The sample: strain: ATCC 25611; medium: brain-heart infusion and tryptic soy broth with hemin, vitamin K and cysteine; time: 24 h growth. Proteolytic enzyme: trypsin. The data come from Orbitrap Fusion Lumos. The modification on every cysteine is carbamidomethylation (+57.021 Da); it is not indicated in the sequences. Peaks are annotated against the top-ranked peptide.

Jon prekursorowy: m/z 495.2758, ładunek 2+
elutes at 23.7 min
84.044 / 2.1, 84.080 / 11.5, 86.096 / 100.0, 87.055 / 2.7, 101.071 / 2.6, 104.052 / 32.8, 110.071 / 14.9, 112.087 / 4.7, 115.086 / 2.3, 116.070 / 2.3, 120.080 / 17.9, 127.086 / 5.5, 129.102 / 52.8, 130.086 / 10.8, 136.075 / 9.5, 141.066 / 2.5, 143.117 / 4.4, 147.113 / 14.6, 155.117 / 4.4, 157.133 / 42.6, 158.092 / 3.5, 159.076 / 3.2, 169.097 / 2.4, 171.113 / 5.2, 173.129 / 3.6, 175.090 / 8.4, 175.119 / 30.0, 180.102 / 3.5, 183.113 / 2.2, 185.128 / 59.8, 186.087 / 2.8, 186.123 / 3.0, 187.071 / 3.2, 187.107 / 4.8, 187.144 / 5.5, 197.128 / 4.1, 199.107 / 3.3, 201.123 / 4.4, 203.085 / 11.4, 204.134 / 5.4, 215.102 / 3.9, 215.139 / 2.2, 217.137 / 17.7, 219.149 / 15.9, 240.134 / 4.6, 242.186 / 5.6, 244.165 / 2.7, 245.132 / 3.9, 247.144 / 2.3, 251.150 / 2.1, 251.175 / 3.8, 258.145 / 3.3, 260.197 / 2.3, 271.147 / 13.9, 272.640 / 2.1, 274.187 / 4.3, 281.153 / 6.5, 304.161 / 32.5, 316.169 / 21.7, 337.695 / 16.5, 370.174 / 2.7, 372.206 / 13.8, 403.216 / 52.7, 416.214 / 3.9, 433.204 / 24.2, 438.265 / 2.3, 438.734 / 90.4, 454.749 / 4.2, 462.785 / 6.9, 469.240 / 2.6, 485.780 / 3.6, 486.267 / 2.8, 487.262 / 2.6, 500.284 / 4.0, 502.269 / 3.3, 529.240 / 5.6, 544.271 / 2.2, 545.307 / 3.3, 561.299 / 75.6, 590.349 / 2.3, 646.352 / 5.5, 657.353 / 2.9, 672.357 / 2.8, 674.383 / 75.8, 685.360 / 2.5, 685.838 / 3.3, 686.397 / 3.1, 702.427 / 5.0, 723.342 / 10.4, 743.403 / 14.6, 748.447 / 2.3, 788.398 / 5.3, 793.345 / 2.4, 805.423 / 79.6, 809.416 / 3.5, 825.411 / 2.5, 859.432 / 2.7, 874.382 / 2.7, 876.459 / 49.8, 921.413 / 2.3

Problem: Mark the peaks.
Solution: Imm-E-H2O = 84.044 | Imm-K-NH3 = 84.080 | Imm-L/I = 86.096 | Imm-M = 104.052 | Imm-R-NH3 = 112.087 | a2 = 157.133 | y1-NH3 = 158.092 | internal-AM-CO = 175.090 | y1 = 175.119 | b2 = 185.128 | internal-AM = 203.085 | internal-ML-CO = 217.137 | internal-KE-H2O = 240.134 | internal-LK = 242.186 | internal-ML = 245.132 | internal-KE = 258.145 | y4-NH3++ = 272.640 | y4++ = 281.153 | y2 = 304.161 | b3 = 316.169 | y5++ = 337.695 | y6++ = 403.216 | y3 = 433.204 | y7++ = 438.734 | precursor-H2O++ = 486.267 | internal-MLKE = 502.269 | y4-NH3 = 544.271 | y4 = 561.299 | y5-NH3 = 657.353 | y5 = 674.383 | b6 = 686.397 | y6-NH3 = 788.398 | y6 = 805.423 | y7-NH3 = 859.432 | y7 = 876.459

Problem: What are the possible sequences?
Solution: IAMLKEER
P(correct): 99%

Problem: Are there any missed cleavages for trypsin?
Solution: Number missed: 1, directly after K5.

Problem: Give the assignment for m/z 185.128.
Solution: The ion at m/z 185.128 is b2, corresponding to the first 2 residues (IA), charge 1+.